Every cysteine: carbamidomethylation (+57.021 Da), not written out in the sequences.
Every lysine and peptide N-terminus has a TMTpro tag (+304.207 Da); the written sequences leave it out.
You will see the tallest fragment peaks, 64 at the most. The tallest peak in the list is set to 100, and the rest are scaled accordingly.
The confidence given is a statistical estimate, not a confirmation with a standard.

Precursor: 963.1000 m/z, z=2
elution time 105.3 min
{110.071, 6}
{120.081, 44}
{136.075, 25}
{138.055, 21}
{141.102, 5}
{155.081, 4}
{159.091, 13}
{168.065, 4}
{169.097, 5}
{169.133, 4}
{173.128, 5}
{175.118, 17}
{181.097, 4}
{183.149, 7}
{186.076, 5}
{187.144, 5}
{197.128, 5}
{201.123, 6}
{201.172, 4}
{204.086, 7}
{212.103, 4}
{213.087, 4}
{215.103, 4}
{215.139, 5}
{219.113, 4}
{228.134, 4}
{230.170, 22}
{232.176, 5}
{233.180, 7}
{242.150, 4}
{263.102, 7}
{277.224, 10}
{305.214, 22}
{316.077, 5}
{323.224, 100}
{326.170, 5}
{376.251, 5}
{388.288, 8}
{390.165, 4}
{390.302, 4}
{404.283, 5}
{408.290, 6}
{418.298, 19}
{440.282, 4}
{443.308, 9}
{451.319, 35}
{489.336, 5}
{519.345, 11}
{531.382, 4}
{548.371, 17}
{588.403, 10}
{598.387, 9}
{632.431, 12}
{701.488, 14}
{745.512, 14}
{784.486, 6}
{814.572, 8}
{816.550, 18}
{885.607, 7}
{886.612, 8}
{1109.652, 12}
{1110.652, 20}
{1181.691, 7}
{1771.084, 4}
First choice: LTLLAPLN(deam)SVFK
Conf.: 95%
Calculated mass: 1924.1894 Da
Precursor mass error: -2.1 ppm
Matched intensity: 30%
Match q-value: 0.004
Taxon: Homo sapiens
Measured neutral mass: 1924.185 Da
Order not fixed by the main ion series: P6-N8, S9-V10
Peak identities: [(451.319, "y1"), (598.387, "y2"), (784.486, "y4"), (1109.652, "y7"), (418.298, "b1"), (519.345, "b2"), (632.431, "b3"), (745.512, "b4"), (816.550, "b5"), (390.302, "a1"), (326.170, "int PLN(deam)"), (120.081, "F immonium"), (305.214, "cleaved tag")]

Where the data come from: The material is from Homo sapiens. Cleaved with trypsin. Acquired on Orbitrap Exploris 480 with HCD.